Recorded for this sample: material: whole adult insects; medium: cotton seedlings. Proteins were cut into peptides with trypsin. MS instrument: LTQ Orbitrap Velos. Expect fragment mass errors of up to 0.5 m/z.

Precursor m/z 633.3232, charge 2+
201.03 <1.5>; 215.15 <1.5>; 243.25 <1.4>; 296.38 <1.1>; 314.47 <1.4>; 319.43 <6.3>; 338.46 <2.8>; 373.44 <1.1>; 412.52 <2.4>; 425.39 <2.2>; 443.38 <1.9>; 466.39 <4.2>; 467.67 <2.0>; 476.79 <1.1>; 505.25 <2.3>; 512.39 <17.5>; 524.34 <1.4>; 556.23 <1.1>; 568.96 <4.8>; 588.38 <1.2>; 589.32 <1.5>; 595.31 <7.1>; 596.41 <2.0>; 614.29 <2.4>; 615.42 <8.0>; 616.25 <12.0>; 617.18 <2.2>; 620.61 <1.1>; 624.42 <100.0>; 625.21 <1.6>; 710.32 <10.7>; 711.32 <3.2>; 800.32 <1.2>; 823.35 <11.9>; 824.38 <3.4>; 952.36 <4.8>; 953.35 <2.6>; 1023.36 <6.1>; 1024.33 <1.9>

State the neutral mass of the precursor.
A neutral mass of 1264.632 Da follows from (m/z − 1.00728) × 2.

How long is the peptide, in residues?
10 amino acid residues.

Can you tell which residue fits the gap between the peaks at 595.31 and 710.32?
Subtraction gives 115.01, which matches the residue mass of aspartate (D) (115.03).

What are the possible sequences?
ELAELDEKYR
P(correct): 99%
Other possibilities: none

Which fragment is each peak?
466.39 -> y3, 595.31 -> y4, 710.32 -> y5, 823.35 -> y6, 412.52 -> y6^2, 952.36 -> y7, 1023.36 -> y8, 512.39 -> y8^2, 568.96 -> y9^2, 467.67 -> y7-H2O^2, 624.42 -> precursor-H2O^2, 596.41 -> y4 M+1, 711.32 -> y5 M+1, 824.38 -> y6 M+1, 953.35 -> y7 M+1, 1024.33 -> y8 M+1

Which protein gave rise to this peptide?
Glutathione peroxidase (BEMITA_LOCUS8118, A0A9P0AE20), residues 98 to 107.

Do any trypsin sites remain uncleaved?
1: after K8.

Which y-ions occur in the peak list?
y3, y4, y5, y6, y7, y8 and y9.